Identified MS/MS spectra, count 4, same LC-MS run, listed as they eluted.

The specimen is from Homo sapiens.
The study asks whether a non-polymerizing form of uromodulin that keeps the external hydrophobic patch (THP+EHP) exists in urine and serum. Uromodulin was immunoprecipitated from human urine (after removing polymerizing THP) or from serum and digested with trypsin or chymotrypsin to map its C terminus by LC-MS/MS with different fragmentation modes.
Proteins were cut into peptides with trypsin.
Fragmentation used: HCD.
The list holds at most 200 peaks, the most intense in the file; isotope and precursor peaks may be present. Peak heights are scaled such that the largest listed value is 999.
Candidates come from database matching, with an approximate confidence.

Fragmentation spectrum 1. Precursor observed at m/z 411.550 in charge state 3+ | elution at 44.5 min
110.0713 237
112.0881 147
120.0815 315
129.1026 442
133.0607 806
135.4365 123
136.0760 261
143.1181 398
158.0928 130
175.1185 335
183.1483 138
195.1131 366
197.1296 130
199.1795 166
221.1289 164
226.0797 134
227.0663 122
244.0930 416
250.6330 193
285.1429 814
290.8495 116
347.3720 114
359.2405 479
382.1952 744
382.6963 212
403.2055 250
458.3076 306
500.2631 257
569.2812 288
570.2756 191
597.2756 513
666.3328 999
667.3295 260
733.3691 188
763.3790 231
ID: DQLLPPS[Dehydrated]PNNR - 90%
Calculated mass: 1231.6309 Da | Precursor neutral mass: 1231.628 Da
Fragment assignments: y1 175.1185; y3 403.2055; y4 500.2631; y4++ 250.6330; y5 569.2812; y5++ 285.1429; y6 666.3328; y7 763.3790; y7++ 382.1952; b2 244.0930; y1-NH3 158.0928; b2-H2O 226.0797; b2-NH3 227.0663; int(PP) 195.1131; imm R-NH3 112.0881; y7++ 13C 382.6963

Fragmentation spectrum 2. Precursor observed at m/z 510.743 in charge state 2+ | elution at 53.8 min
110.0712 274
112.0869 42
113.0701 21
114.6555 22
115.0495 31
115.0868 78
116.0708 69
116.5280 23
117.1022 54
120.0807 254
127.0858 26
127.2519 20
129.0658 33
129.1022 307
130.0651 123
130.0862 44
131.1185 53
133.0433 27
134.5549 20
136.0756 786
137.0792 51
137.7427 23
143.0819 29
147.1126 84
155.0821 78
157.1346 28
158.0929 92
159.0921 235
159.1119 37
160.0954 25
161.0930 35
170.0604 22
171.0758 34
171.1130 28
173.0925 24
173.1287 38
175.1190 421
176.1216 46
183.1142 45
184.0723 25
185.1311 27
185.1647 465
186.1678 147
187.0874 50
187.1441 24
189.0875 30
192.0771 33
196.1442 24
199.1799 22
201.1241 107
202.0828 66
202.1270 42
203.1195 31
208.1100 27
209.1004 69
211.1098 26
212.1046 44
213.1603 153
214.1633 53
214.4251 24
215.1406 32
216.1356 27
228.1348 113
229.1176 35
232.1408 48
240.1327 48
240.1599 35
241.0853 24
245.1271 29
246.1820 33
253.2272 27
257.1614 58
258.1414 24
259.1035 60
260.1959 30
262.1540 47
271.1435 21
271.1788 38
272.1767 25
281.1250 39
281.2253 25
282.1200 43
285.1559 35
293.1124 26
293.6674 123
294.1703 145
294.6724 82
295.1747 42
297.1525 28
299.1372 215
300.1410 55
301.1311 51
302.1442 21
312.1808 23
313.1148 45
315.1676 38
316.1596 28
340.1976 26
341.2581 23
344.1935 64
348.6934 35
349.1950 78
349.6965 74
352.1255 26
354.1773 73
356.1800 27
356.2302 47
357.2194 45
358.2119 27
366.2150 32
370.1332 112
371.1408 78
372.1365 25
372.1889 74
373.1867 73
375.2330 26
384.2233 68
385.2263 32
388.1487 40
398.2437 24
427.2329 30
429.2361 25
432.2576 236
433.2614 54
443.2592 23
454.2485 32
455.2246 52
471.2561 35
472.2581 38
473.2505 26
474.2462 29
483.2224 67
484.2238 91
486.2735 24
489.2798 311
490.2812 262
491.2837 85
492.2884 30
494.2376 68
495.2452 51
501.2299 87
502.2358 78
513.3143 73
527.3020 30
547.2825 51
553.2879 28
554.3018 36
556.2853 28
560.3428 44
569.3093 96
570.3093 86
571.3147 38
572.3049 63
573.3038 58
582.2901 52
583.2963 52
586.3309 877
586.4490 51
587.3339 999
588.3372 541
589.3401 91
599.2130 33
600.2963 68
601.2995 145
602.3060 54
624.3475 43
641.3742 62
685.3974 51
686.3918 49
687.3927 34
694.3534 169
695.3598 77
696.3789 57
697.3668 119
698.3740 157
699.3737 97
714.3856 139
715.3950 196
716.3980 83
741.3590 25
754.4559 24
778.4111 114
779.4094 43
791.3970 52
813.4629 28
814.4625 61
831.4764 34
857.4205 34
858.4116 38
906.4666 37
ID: YYFDGISR - 90%
Calculated mass: 1019.4712 Da | Precursor neutral mass: 1019.471 Da
Fragment assignments: y1 175.1190; y2 262.1540; y3 375.2330; y4 432.2576; y5 547.2825; y6 694.3534; y7 857.4205; y1-NH3 158.0929; y2-NH3 245.1271; y3-H2O 357.2194; y3-NH3 358.2119; a2 299.1372; imm R-NH3 112.0869; imm F 120.0807; imm Y 136.0756; imm Y 13C 137.0792; y1 13C 176.1216; a2 13C 300.1410; y4 13C 433.2614; y6 13C 695.3598

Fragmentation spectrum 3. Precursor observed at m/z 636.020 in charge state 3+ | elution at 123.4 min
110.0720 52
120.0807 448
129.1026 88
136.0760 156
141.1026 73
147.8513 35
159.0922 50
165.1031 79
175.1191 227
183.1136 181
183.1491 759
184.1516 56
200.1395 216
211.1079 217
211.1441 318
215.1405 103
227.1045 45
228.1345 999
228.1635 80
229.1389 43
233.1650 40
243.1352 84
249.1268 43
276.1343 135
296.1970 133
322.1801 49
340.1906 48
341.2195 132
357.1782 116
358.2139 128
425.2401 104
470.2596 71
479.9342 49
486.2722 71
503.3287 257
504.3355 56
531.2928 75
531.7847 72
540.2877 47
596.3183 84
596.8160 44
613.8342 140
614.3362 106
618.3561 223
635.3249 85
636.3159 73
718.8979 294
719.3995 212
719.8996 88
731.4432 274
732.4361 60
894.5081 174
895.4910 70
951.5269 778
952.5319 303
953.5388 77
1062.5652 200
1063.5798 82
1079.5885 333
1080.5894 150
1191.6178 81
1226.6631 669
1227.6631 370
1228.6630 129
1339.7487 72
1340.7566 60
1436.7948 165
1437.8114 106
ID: INLEPIFQGYIDSLKR - 99%
Calculated mass: 1905.0360 Da | Precursor neutral mass: 1905.038 Da
Fragment assignments: y1 175.1191; y4 503.3287; y5 618.3561; y6 731.4432; y7 894.5081; y8 951.5269; y9 1079.5885; y9++ 540.2877; y10 1226.6631; y10++ 613.8342; y11 1339.7487; y12 1436.7948; y12++ 718.8979; b2 228.1345; b3 341.2195; b4 470.2596; y9-NH3 1062.5652; y9-H2O++ 531.2928; y9-NH3++ 531.7847; b2-NH3 211.1079; a2 200.1395; int(PI-CO) 183.1491; int(PI) 211.1441; int(LE-CO) 215.1405; int(EP) 227.1045; int(LE) 243.1352; int(FQ) 276.1343; int(NLE) 357.1782; int(PIF) 358.2139; int(PIFQ) 486.2722; imm F 120.0807; imm Y 136.0760; int(PI-CO) 13C 184.1516; b2 13C 229.1389; y4 13C 504.3355; y10++ 13C 614.3362; y12++ 13C 719.3995; y12++ 13C2 719.8996; y8 13C 952.5319; y8 13C2 953.5388; y9 13C 1080.5894; y10 13C 1227.6631; y10 13C2 1228.6630; y11 13C 1340.7566

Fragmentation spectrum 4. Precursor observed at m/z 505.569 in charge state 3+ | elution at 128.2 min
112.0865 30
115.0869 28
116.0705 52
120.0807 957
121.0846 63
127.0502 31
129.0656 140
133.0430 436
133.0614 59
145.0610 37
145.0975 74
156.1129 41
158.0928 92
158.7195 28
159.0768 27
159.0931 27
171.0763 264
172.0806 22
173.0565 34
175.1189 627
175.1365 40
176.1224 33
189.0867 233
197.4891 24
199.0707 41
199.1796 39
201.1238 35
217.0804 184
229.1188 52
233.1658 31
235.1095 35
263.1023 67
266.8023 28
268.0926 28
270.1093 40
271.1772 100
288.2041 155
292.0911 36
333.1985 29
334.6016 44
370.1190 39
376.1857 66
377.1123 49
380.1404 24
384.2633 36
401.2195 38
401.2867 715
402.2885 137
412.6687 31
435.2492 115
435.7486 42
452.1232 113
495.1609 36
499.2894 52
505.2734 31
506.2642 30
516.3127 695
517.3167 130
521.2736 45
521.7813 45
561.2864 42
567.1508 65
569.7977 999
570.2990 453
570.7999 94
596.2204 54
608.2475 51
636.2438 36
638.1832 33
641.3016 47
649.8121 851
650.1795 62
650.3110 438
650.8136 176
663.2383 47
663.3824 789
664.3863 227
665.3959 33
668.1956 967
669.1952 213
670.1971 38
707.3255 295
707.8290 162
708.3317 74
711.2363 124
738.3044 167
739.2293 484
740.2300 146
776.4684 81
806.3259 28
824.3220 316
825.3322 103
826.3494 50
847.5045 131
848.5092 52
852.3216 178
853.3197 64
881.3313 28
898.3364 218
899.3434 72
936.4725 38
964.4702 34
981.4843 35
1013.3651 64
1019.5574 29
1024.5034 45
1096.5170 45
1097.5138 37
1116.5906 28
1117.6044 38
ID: TDC[Carbamidomethyl]PGDALFDLLR and a sodium ion in place of a proton (+21.982 Da), position not fixed by the fragments - 90%
Precursor neutral mass: 1513.685 Da
Fragment assignments: y1 175.1189; y2 288.2041; y3 401.2867; y4 516.3127; y5 663.3824; y6 776.4684; y7 847.5045; y9++ 521.2736; y10++ 569.7977; y11++ 649.8121; y12++ 707.3255; b2 217.0804; b3 377.1123; b6 668.1956; b7 739.2293; b8 852.3216; y1-NH3 158.0928; y2-NH3 271.1772; y3-NH3 384.2633; y4-NH3 499.2894; y9-NH3 1024.5034; y10-NH3++ 561.2864; y11-NH3++ 641.3016; b2-H2O 199.0707; b6-H2O 650.1795; a2 189.0867; a7 711.2363; a8 824.3220; int(DL-CO) 201.1238; int(DL) 229.1188; int(FD-CO) 235.1095; int(FD) 263.1023; int(PGD[Cation:Na]) 292.0911; int(LFD) 376.1857; int(C[Carbamidomethyl]PGD[Cation:Na]) 452.1232; imm R-NH3 112.0865; imm F 120.0807; imm C(cam) 133.0430; imm F 13C 121.0846; y1 13C 176.1224; y3 13C 402.2885; y4 13C 517.3167; y10++ 13C 570.2990; y10++ 13C2 570.7999; y11++ 13C 650.3110; y11++ 13C2 650.8136; y5 13C 664.3863; y5 13C2 665.3959; b6 13C 669.1952; b6 13C2 670.1971; y12++ 13C 707.8290; y12++ 13C2 708.3317; b7 13C 740.2300; a8 13C 825.3322; y7 13C 848.5092; b8 13C 853.3197